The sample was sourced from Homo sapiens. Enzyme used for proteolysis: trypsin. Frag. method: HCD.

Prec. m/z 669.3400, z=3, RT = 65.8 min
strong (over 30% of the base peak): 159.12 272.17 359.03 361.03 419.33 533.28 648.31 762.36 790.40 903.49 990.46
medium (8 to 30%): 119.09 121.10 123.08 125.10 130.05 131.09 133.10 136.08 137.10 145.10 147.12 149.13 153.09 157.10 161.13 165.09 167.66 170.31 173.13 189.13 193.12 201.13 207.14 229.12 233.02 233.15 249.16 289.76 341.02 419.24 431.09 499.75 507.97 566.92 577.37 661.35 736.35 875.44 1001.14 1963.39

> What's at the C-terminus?
Arginine, symbol R.

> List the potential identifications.
IYGVEVEIIDINDNFPR
Reliability: 90%

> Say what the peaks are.
immonium Y 136.08, internal VE 229.12, a2 249.16, y2 272.17, y3 419.24, y4 533.28, y5 648.31, b6 661.35, y6 762.36, b7 790.40, y7 875.44, b8 903.49, y8 990.46

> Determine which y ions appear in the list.
y2, y3, y4, y5, y6, y7 and y8.

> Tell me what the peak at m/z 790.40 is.
That peak, m/z 790.40, is b7: the first 7 residues (IYGVEVE), charge 1+.

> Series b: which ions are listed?
b6, b7 and b8.